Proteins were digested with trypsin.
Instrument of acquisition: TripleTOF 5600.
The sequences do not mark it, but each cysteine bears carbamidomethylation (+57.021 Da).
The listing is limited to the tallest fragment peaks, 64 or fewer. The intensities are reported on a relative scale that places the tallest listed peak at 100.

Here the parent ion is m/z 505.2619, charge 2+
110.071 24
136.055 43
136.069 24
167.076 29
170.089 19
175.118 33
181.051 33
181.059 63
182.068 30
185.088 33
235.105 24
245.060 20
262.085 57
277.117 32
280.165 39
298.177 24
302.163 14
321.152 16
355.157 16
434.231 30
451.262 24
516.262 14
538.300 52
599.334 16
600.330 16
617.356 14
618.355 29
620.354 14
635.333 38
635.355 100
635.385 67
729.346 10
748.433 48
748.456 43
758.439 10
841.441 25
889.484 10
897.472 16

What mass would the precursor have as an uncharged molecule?
1008.509 Da, from (m/z − 1.00728) × 2.

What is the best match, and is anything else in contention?
NM(+15.99)LPSLYR
Conf.: near certain, 99%

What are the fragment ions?
175.118 y1
245.060 b2-NH3
262.085 b2
280.165 internal-LPS-H2O
298.177 internal-LPS
321.152 y2-NH3
434.231 y3-NH3
451.262 y3
538.300 y4
635.355 y5
748.433 y6

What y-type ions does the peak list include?
y1, y3, y4, y5 and y6.

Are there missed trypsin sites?
It has none.

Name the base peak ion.
The ion at m/z 635.355 is y5, corresponding to the last 5 residues (PSLYR), charge 1+.

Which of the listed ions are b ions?
b2.